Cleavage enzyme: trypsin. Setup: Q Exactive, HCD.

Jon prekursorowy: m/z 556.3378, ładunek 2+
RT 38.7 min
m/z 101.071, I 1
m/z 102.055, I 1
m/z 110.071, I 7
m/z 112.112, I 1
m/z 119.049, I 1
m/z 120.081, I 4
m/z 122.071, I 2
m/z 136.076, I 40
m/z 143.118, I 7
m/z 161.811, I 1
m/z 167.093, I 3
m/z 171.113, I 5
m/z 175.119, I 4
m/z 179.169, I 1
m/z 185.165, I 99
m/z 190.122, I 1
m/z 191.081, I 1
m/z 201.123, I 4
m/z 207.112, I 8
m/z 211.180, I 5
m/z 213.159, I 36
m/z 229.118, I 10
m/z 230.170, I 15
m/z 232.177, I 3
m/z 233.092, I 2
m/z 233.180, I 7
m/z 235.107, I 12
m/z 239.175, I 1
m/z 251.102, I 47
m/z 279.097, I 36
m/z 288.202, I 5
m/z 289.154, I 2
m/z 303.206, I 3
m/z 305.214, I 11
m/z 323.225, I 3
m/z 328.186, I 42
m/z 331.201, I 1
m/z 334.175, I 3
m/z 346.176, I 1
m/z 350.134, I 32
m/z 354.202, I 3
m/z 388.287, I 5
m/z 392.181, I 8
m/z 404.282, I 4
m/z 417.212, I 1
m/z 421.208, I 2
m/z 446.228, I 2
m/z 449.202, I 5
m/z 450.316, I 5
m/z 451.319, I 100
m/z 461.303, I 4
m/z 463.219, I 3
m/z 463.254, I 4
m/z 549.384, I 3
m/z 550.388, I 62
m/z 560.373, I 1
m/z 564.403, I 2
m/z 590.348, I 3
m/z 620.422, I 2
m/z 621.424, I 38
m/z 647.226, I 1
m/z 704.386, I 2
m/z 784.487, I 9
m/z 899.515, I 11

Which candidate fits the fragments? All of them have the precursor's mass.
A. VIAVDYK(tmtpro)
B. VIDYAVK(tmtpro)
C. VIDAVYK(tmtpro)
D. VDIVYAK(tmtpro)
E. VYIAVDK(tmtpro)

The answer is VIDYAVK(tmtpro), option B. Matched ions (b and y): 3 for A, 7 for B, 5 for C, 3 for D and 1 for E.

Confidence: highly likely, 95%
Annotated peaks:
136.076  imm. Y
143.118  internal AV-CO
171.113  internal AV
185.165  a2
201.123  internal ID-CO
207.112  internal YA-CO
213.159  b2
229.118  internal ID
235.107  internal YA
251.102  internal DY-CO
279.097  internal DY
305.214  whole tag
328.186  b3
334.175  internal YAV
350.134  internal DYA
392.181  internal IDY
449.202  internal DYAV
451.319  y1
463.219  internal IDYA
550.388  y2
621.424  y3
784.487  y4
899.515  y5